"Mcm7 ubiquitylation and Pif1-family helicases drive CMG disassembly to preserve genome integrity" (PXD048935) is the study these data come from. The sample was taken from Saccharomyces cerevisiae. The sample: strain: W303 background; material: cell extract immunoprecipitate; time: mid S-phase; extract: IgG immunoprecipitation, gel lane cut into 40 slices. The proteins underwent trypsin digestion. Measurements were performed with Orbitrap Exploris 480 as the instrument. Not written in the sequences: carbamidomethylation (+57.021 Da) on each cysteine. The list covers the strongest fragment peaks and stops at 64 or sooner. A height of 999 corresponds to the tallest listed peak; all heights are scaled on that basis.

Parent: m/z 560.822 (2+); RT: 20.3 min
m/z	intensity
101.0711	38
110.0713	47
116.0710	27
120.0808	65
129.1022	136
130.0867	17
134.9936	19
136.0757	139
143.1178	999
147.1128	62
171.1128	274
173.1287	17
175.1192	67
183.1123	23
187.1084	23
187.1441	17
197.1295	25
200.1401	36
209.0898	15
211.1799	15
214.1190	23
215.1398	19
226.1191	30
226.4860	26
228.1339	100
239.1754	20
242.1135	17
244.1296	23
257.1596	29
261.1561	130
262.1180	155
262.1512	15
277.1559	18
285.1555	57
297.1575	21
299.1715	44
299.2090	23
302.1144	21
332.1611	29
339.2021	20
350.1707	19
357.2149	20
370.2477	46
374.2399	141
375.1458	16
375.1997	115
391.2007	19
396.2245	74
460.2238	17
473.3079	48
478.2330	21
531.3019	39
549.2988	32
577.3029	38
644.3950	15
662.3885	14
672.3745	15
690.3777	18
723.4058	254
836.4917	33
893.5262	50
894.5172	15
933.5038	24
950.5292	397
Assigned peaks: 129.10 -> y1-H2O, 130.09 -> y1-NH3, 136.08 -> imm Y, 143.12 -> a2, 147.11 -> y1, 171.11 -> b2, 187.11 -> int. SV, 200.14 -> a3, 214.12 -> int. VGG, 228.13 -> b3, 244.13 -> y2-NH3, 257.16 -> a4, 261.16 -> y2, 277.16 -> int. IY, 285.16 -> b4, 332.16 -> int. YSV-H2O, 350.17 -> int. YSV, 357.21 -> y3-NH3, 374.24 -> y3, 391.20 -> int. GGIY, 473.31 -> y4, 723.41 -> y6, 836.49 -> y7, 933.50 -> y9-NH3, 950.53 -> y9
Best candidate: AVGGIYSVLNK [99%]
Mods: none; Elemental formula: C51H85N13O15; Calculated mass: 1119.6288 Da; Explained intensity: 70%; Order not fixed by the main ion series: A1-V2, Y6-S7